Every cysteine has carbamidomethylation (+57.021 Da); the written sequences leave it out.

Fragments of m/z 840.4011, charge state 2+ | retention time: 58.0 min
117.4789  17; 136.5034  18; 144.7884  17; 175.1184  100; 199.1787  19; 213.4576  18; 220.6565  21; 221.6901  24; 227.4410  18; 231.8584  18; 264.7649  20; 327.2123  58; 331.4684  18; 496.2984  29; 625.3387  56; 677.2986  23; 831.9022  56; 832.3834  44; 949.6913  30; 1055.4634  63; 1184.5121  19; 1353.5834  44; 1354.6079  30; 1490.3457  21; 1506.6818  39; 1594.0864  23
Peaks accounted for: y1+ +R (175.1184), y4+ +LAH (496.2984), y5+ +E (625.3387), y11+ (1353.5834), y11++ (677.2986), b3+ +LGR (327.2123), b9+ (1055.4634), b10+ +E (1184.5121)
Candidates, best first: {"LGRPEEEEDELAHR": "medium, 80%"}

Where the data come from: The study's record names Homo sapiens and Mus musculus. The peptides come from proteins digested with trypsin. Which instrument? Q Exactive.